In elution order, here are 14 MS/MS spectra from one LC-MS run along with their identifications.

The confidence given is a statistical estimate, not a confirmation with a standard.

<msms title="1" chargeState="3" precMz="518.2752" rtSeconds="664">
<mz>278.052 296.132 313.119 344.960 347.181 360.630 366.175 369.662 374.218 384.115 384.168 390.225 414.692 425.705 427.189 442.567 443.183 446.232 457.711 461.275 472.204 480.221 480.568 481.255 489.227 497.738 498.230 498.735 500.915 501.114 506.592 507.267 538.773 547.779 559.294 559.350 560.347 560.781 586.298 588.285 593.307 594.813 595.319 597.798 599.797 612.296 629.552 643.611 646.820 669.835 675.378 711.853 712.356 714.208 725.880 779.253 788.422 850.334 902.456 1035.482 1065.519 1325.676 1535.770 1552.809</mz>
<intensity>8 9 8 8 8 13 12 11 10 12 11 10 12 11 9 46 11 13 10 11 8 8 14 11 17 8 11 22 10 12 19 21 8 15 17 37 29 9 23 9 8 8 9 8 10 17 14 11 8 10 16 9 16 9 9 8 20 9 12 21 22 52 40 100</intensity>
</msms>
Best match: LNHASKNNDVELAK
Match confidence: highly likely, 90%
Taxon: Caulobacter vibrioides
Fragment assignments:
- y8+, 902.456
- y10++, 559.294
- y11++, 594.813
- y12+, 1325.676
- y12+++, 442.567
- b9++, 497.738
- y9-NH3++, 507.267
- y11-NH3++, 586.298
- y13-NH3++, 711.853
- b3-H2O+, 347.181
- b9-NH3++, 489.227
- prec+, 1552.809
- HAS internal, 296.132
- y11++ 13C, 595.319
- y13-NH3++ 13C, 712.356

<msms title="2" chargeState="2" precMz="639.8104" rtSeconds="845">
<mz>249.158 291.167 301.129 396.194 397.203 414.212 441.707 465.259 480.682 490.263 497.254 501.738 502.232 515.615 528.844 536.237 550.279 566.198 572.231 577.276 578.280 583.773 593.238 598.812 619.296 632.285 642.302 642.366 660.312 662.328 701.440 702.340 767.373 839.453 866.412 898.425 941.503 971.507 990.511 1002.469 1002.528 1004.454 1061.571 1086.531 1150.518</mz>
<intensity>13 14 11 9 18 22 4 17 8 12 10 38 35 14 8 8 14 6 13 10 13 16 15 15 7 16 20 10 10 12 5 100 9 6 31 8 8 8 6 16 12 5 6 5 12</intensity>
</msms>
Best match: IYHYPDQTGGK
Match confidence: highly likely, 90%
Taxon: Caulobacter vibrioides
Fragment assignments:
- y5+, 490.263
- y7+, 702.340
- y9+, 1002.469
- y9++, 501.738
- b3+, 414.212
- b4+, 577.276
- a2+, 249.158

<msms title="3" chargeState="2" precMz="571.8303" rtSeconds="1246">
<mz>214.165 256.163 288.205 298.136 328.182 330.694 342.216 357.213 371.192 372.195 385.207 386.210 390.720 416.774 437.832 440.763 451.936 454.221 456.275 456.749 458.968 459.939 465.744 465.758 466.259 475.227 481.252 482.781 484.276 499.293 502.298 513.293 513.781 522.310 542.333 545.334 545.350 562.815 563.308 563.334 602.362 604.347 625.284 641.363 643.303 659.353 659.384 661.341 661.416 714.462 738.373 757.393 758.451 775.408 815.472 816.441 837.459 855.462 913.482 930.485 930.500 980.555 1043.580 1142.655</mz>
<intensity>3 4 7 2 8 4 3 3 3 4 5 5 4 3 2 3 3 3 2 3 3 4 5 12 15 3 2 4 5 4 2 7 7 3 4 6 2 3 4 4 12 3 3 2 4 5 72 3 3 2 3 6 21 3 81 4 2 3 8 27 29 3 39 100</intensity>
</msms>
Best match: VLDGVGGKELR
Match confidence: almost certain, 99%
Taxon: Caulobacter vibrioides
Fragment assignments:
- y2+, 288.205
- y4+, 545.334
- y5+, 602.362
- y6+, 659.384
- y7+, 758.451
- y8+, 815.472
- y9+, 930.500
- y9++, 465.758
- y10+, 1043.580
- b3+, 328.182
- b4+, 385.207
- b5+, 484.276
- b9+, 855.462
- y6-H2O+, 641.363
- y9-NH3+, 913.482
- y9-H2O++, 456.749
- y10-H2O++, 513.293
- y10-NH3++, 513.781
- b5-H2O+, 466.259
- b9-H2O+, 837.459
- a4+, 357.213
- prec-H2O++, 562.815
- prec-NH3++, 563.308
- prec+, 1142.655
- VGGK internal, 342.216

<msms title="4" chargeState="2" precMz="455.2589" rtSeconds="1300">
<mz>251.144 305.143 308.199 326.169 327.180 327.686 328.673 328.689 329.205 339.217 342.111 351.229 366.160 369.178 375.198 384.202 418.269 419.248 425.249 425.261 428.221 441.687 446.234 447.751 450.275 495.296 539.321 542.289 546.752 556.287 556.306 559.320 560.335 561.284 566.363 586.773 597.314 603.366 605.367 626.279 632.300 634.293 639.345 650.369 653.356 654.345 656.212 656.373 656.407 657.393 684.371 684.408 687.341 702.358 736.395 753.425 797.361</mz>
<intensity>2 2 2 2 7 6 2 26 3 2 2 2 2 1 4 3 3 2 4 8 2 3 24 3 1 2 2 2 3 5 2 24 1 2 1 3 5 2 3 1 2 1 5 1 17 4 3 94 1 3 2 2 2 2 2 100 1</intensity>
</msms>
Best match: GVPPIAAER
Match confidence: almost certain, 99%
Taxon: Caulobacter vibrioides
Fragment assignments:
- y3+, 375.198
- y4+, 446.234
- y5+, 559.320
- y6+, 656.373
- y6++, 328.689
- y7+, 753.425
- y4-H2O+, 428.221
- y5-NH3+, 542.289
- y6-NH3+, 639.345
- y7-NH3+, 736.395
- PPI internal, 308.199

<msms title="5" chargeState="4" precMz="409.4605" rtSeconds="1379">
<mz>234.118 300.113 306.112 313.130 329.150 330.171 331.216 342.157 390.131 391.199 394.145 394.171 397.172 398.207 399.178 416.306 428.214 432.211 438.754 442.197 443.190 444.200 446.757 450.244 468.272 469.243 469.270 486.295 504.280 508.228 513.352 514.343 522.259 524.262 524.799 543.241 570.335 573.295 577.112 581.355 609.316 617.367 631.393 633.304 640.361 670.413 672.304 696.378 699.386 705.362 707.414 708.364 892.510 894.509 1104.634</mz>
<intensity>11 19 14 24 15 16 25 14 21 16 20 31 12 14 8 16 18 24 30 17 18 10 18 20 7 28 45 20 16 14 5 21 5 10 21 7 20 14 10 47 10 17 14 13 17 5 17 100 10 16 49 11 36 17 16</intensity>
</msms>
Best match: AEDKSPDPVDIHVGR
Match confidence: highly likely, 90%
Taxon: Caulobacter vibrioides
Fragment assignments:
- y3+, 331.216
- y4+, 468.272
- y5+, 581.355
- y6+, 696.378
- y8+, 892.510
- y8++, 446.757
- b4+, 444.200
- SPDP internal, 397.172
- DKSP internal, 428.214

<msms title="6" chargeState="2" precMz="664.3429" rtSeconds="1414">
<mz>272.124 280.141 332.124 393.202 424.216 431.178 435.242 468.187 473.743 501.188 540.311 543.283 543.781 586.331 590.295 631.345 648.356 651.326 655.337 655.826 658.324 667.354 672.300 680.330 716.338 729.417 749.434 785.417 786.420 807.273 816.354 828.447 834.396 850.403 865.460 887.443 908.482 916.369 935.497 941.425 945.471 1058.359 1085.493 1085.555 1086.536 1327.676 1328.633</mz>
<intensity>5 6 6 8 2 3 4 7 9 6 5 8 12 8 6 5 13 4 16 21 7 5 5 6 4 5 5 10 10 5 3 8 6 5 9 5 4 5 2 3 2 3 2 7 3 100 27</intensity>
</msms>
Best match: ELAAGTHLAAMSR
Match confidence: highly likely, 90%
Taxon: Caulobacter vibrioides
Fragment assignments:
- y6+, 648.356
- y7+, 785.417
- y7++, 393.202
- y11+, 1085.555
- b6+, 543.283
- b7+, 680.330
- b10+, 935.497
- b5-H2O+, 424.216
- prec-H2O++, 655.337
- prec-NH3++, 655.826
- prec+, 1327.676

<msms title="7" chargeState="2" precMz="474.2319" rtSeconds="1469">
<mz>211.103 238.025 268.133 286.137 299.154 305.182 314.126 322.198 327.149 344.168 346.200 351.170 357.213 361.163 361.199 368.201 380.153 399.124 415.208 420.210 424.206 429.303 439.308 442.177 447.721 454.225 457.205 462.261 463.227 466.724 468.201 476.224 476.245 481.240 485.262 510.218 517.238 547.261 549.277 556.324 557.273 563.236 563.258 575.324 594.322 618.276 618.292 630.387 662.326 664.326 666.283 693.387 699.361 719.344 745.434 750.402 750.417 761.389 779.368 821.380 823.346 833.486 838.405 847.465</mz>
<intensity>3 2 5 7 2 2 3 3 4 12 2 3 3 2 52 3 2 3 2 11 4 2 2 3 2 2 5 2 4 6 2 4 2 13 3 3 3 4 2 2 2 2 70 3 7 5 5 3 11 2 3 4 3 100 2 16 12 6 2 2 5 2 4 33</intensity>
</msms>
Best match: EVGVSDWR
Match confidence: almost certain, 99%
Taxon: Caulobacter vibrioides
Fragment assignments:
- y2+, 361.199
- y3+, 476.224
- y4+, 563.258
- y5+, 662.326
- y6+, 719.344
- b3+, 286.137
- y2-NH3+, 344.168
- y6-H2O++, 351.170
- b3-H2O+, 268.133
- b5-H2O+, 454.225
Apparently also in the isolation window: VPGVLYGGGK/2 at m/z 473.77, with y5+ 481.240, y6+ 594.322, y7+ 693.387, y8+ 750.417, y9+ 847.465

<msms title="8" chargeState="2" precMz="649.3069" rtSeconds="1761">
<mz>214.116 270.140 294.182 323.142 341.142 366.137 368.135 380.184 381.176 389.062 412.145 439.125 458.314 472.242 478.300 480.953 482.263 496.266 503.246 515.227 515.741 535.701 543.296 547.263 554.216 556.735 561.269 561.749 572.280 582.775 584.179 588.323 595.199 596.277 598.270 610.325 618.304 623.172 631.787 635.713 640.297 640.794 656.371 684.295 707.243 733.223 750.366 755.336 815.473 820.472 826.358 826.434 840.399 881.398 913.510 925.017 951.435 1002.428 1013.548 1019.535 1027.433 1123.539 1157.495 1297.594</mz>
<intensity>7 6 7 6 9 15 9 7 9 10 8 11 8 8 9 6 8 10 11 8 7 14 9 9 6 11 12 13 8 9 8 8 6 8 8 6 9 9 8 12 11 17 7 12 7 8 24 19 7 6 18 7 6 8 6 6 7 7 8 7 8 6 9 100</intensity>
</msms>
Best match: KDDLAAAC(+57.02)FMR
Match confidence: highly likely, 90%
Taxon: Caulobacter vibrioides
Fragment assignments:
- y5+, 684.295
- y6+, 755.336
- y7+, 826.358
- b4+, 472.242
- b3-H2O+, 341.142
- prec-H2O++, 640.297
- prec-NH3++, 640.794

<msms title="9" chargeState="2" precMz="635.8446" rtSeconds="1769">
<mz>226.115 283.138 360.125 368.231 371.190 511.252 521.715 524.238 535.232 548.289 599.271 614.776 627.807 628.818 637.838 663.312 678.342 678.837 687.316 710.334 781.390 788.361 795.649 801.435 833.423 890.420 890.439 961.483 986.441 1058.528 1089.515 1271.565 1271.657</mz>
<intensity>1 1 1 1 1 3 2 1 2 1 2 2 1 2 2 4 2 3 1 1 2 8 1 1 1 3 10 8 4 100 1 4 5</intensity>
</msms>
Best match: LVPAGGLDAQAMK
Match confidence: almost certain, 99%
Taxon: Caulobacter vibrioides
Fragment assignments:
- y5+, 548.289
- y6+, 663.312
- y8+, 833.423
- y9+, 890.439
- y10+, 961.483
- y11+, 1058.528
- PAGGLD internal, 511.252

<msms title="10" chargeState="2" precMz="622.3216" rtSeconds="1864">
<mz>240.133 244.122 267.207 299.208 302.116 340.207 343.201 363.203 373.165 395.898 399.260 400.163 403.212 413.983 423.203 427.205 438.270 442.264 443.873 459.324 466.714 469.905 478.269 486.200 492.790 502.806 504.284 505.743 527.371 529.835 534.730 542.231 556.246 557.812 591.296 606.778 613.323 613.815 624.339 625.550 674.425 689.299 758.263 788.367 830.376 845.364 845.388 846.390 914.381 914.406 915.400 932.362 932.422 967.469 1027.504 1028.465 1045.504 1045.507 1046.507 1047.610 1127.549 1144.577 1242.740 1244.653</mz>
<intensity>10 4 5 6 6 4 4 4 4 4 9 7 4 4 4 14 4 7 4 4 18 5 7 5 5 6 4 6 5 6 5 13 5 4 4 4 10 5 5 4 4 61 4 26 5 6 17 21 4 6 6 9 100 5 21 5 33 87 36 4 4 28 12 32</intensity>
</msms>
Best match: VVLSGVFDHDR
Match confidence: almost certain, 99%
Taxon: Caulobacter vibrioides
Fragment assignments:
- y3+, 427.205
- y4+, 542.231
- y5+, 689.299
- y6+, 788.367
- y7+, 845.388
- y7++, 423.203
- y8+, 932.422
- y8++, 466.714
- y9+, 1045.507
- y10+, 1144.577
- b4+, 399.260
- y8-H2O+, 914.406
- y8-NH3+, 915.400
- y9-H2O+, 1027.504
- y10-NH3+, 1127.549
- b5-H2O+, 438.270
- prec-H2O++, 613.323
- prec-NH3++, 613.815
- FDH internal, 400.163
- y9+ 13C, 1046.507

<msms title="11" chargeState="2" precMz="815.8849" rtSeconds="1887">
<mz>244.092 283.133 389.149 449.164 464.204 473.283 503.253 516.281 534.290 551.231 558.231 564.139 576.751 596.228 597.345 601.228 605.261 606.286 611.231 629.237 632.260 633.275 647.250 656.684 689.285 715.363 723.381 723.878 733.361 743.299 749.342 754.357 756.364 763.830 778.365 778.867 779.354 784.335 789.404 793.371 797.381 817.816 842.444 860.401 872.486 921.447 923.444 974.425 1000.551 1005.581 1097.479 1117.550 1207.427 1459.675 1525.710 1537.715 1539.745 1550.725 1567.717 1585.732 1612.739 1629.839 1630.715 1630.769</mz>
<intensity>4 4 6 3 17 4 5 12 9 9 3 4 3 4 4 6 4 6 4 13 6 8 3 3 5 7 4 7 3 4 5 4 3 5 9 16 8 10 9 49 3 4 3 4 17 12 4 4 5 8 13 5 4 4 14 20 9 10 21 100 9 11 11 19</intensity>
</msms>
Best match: YIGTVPSAAGYSPSSSS
Match confidence: highly likely, 90%
Taxon: Caulobacter vibrioides
Fragment assignments:
- y5+, 464.204
- y6+, 551.231
- y12+, 1097.479
- b5+, 534.290
- b8+, 789.404
- b16+, 1525.710
- b5-H2O+, 516.281
- b9-H2O+, 842.444

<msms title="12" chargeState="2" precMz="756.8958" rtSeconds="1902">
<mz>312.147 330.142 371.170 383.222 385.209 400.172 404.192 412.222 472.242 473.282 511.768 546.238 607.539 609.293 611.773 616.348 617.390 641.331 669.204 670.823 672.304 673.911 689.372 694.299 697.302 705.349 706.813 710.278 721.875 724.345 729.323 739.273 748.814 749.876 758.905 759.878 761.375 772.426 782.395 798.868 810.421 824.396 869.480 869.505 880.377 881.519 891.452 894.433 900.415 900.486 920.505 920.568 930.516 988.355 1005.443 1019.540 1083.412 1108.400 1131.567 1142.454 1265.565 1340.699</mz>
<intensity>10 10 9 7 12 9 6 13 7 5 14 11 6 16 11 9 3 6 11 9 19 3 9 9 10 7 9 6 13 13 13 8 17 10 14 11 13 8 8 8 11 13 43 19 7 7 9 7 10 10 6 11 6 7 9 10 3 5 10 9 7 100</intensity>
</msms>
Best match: ATPLC(+57.02)TPEVAQAVR
Match confidence: highly likely, 90%
Taxon: Caulobacter vibrioides
Fragment assignments:
- y4+, 473.282
- y7+, 772.426
- y8+, 869.480
- y12+, 1340.699
- b4+, 383.222
- PLC(+57.02) internal, 371.170

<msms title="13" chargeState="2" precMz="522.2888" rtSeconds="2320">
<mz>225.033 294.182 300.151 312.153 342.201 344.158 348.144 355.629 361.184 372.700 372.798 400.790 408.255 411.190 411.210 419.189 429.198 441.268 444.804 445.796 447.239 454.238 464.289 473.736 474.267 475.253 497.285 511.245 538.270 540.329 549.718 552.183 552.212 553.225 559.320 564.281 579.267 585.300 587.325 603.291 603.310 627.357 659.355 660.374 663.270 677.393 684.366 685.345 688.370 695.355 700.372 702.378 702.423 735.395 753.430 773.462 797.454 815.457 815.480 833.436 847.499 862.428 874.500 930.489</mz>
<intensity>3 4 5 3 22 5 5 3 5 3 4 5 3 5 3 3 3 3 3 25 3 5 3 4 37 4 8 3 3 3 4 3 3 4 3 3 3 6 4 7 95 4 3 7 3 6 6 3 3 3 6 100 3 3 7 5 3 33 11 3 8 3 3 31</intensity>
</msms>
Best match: LDIVELADR
Match confidence: almost certain, 99%
Taxon: Caulobacter vibrioides
Fragment assignments:
- y3+, 361.184
- y4+, 474.267
- y5+, 603.310
- y6+, 702.378
- y7+, 815.457
- y8+, 930.489
- b3+, 342.201
- b4+, 441.268
- y3-NH3+, 344.158
- y5-H2O+, 585.300
- y6-H2O+, 684.366
- y6-NH3+, 685.345
- y7-H2O+, 797.454
- ELAD internal, 429.198

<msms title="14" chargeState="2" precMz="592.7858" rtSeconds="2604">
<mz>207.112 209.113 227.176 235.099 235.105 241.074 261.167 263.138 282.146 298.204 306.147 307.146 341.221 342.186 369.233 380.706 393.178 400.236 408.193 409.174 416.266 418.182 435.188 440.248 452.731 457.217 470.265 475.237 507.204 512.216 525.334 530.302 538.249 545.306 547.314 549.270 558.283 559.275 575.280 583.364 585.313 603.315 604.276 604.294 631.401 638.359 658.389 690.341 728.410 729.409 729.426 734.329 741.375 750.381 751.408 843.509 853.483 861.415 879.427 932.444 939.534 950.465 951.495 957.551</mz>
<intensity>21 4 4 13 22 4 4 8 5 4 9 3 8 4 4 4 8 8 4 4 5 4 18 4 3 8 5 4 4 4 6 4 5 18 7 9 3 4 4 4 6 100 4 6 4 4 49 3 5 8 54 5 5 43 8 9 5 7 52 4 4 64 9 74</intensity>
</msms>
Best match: SFAEFPLMDK
Match confidence: almost certain, 99%
Taxon: Caulobacter vibrioides
Fragment assignments:
- y3+, 393.178
- y5+, 603.315
- y6+, 750.381
- y7+, 879.427
- y8+, 950.465
- y9++, 549.270
- b2+, 235.105
- b3+, 306.147
- b4+, 435.188
- y5-H2O+, 585.313
- y7-H2O+, 861.415
- y8-H2O+, 932.444
- a2+, 207.112
- PLM internal, 342.186
Apparently also in the isolation window: LINLALEQLR/2 at m/z 591.86, with b2+ 227.176, b3+ 341.221, y4+ 545.306, y5+ 658.389, y6+ 729.426

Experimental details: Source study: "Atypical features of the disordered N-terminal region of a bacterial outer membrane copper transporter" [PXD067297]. The analysed material came from Caulobacter vibrioides NA1000. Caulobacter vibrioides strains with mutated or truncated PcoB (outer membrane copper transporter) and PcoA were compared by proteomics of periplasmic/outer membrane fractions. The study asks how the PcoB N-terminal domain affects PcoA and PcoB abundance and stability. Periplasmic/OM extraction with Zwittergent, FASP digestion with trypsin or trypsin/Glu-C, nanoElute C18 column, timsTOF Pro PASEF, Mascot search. The sample: strain: NA1000; medium: PYE. The protease used was trypsin. Spectrometer: timsTOF Pro.